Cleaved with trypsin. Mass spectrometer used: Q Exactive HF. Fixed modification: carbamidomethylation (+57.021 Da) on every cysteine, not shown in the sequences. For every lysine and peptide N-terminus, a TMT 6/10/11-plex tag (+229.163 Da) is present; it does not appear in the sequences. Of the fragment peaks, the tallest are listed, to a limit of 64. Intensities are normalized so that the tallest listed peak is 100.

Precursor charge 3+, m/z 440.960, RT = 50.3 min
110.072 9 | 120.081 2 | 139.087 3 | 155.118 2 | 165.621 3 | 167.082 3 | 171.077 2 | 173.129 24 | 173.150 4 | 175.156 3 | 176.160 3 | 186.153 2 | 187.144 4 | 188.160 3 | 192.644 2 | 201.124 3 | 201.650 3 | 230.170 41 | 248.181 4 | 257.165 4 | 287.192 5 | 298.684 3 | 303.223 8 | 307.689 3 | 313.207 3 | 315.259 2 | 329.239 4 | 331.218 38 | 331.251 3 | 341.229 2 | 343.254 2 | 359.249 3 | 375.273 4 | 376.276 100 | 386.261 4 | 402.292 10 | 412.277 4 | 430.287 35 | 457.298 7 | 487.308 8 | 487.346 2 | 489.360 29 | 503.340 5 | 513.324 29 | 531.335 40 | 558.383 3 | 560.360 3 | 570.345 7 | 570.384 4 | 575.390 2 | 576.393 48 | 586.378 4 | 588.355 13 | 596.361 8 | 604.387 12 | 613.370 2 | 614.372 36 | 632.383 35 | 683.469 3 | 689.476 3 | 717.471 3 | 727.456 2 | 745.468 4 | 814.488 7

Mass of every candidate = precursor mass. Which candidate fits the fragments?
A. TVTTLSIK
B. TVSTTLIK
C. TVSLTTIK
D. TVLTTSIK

TVTTLSIK (A). A count of matched b and y ions gives 9 for A, 4 for B, 4 for C and 6 for D.

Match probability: 90%
Assignments: 173.129 (int. VT-CO); 201.124 (int. VT); 230.170 (cleaved tag); 303.223 (a1+); 331.218 (b1+); 359.249 (y1-NH3+); 376.276 (y1+); 402.292 (a2+); 412.277 (b2-H2O+); 430.287 (b2+); 487.308 (y7-NH3++); 489.360 (y2+); 503.340 (a3+); 513.324 (b3-H2O+); 531.335 (b3+); 558.383 (y3-H2O+); 576.393 (y3+); 604.387 (a4+); 614.372 (b4-H2O+); 632.383 (b4+); 689.476 (y4+); 717.471 (a5+); 727.456 (b5-H2O+); 745.468 (b5+); 814.488 (b6-H2O+)